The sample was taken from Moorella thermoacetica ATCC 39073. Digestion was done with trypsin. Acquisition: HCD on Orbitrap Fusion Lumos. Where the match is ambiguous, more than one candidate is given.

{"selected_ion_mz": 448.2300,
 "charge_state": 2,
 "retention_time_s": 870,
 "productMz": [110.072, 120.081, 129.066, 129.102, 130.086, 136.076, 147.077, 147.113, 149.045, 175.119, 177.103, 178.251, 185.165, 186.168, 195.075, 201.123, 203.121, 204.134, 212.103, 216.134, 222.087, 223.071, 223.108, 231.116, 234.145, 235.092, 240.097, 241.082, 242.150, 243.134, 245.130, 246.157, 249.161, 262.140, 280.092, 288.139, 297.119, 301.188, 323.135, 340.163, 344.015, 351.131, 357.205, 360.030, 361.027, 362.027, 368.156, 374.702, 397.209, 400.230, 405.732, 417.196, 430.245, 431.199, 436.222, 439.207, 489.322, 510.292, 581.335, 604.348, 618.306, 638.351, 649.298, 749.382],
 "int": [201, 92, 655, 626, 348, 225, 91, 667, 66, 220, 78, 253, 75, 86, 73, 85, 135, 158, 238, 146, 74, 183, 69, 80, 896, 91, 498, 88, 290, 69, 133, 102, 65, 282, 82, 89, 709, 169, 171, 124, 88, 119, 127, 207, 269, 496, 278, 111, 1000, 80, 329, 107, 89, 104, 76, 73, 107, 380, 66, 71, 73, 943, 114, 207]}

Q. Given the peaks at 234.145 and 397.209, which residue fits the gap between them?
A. The gap is 163.064, which matches tyrosine (Y), residue mass 163.063.

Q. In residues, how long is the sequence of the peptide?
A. Number of residues: 8.

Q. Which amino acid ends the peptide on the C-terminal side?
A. Residue: lysine (K).

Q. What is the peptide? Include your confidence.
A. EQGAIYSK - 99%

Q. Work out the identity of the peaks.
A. 397.209 -> y3, 638.351 -> y6, 234.145 -> y2, 297.119 -> b3-H2O, 147.113 -> y1, 129.066 -> GA internal, 129.102 -> y1-H2O, 240.097 -> b2-H2O, 510.292 -> y4, 130.086 -> y1-NH3, 242.150 -> GAI internal, 368.156 -> b4-H2O, 136.076 -> imm Y, 749.382 -> y7-NH3, 216.134 -> y2-H2O, 374.702 -> y7-H2O++, 241.082 -> b2-NH3, 581.335 -> y5